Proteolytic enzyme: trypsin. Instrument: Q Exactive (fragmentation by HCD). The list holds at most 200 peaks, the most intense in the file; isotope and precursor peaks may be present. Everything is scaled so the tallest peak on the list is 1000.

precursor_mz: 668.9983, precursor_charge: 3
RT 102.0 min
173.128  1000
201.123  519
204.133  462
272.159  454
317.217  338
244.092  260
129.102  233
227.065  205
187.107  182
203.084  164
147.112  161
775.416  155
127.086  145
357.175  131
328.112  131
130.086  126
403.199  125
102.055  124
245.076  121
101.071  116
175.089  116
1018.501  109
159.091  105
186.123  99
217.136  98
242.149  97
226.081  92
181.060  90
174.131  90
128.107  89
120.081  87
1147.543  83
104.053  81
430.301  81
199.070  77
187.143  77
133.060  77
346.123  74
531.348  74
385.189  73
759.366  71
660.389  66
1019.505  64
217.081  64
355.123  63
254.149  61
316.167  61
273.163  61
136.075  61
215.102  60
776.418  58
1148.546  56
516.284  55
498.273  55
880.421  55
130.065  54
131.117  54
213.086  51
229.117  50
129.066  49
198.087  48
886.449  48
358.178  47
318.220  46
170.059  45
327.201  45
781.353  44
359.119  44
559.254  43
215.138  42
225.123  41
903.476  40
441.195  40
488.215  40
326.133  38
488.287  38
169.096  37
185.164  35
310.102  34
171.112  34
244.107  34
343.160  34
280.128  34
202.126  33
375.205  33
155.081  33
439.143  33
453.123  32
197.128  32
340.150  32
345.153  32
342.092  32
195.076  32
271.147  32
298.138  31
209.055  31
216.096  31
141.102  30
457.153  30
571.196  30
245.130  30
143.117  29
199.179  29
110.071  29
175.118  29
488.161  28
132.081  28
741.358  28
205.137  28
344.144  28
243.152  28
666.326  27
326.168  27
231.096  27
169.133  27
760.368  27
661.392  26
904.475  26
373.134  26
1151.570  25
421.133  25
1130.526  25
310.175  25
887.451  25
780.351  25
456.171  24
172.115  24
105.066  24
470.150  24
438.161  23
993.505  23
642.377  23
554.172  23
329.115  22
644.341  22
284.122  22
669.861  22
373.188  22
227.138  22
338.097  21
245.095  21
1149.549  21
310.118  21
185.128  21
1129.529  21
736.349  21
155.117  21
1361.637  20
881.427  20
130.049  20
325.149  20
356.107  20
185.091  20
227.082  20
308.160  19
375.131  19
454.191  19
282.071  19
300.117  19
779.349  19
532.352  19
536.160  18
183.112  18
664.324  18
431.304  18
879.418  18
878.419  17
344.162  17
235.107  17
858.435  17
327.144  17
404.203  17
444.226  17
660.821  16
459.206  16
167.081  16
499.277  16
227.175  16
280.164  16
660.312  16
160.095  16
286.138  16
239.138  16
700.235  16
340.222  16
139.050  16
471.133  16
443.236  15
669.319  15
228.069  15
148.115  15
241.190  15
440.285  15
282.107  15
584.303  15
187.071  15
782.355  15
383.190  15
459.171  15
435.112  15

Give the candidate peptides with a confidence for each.
SIAMLQDVEDQDETILGK
Est. probability: 99%

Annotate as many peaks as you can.
147.112 y1, 204.133 y2, 317.217 y3, 430.301 y4, 531.348 y5, 660.389 y6, 775.416 y7, 903.476 y8, 1018.501 y9, 1147.543 y10, 1361.637 y12, 201.123 b2, 272.159 b3, 403.199 b4, 516.284 b5, 644.341 b6, 759.366 b7, 858.435 b8, 129.102 y1-H2O, 130.086 y1-NH3, 186.123 y2-H2O, 187.107 y2-NH3, 642.377 y6-H2O, 886.449 y8-NH3, 443.236 y8-H2O^2, 1129.529 y10-H2O, 1130.526 y10-NH3, 736.349 y13-H2O^2, 183.112 b2-H2O, 254.149 b3-H2O, 385.189 b4-H2O, 498.273 b5-H2O, 741.358 b7-H2O, 173.128 a2, 375.205 a4, 488.287 a5, 143.117 int(LG-CO), 171.112 int(LG), 175.089 int(AM-CO), 185.128 int(IA), 187.143 int(TI-CO), 197.128 int(TI-H2O), 199.179 int(IL-CO), 203.084 int(AM), 213.086 int(ET-H2O), 215.102 int(DV), 215.138 int(TI), 216.096 int(QD-CO), 217.081 int(ED-CO), 217.136 int(ML-CO), 227.065 int(ED-H2O), 227.175 int(IL), 229.117 int(VE), 231.096 int(ET), 242.149 int(LQ), 244.092 int(QD), 245.076 int(ED), 245.130 int(ML), 316.167 int(IAM), 326.133 int(DVE-H2O), 328.112 int(DET-H2O), 343.160 int(QDV), 344.144 int(DVE), 346.123 int(DET), 355.123 int(EDQ-H2O), 357.175 int(LQD), 359.119 int(DQD), 373.134 int(EDQ), 373.188 int(MLQ), 444.226 int(AMLQ), 459.171 int(DVED), 459.206 int(DETI), 488.161 int(EDQD), 488.215 int(MLQD), 101.071 immonium Q, 102.055 immonium E, 104.053 immonium M, 148.115 y1 iso1, 174.131 a2 iso1, 202.126 b2 iso1, 205.137 y2 iso1, 243.152 int(LQ) iso1, 245.095 int(QD) iso1, 273.163 b3 iso1, 318.220 y3 iso1, 329.115 int(DET-H2O) iso1, 344.162 int(QDV) iso1, 358.178 int(LQD) iso1, 404.203 b4 iso1, 431.304 y4 iso1, 499.277 b5-H2O iso1, 532.352 y5 iso1, 661.392 y6 iso1, 760.368 b7 iso1, 776.418 y7 iso1, 887.451 y8-NH3 iso1, 904.475 y8 iso1, 1019.505 y9 iso1, 1148.546 y10 iso1, 1149.549 y10 iso2

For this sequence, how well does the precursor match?
The error is +0.5 ppm relative to the theoretical m/z of 668.9980.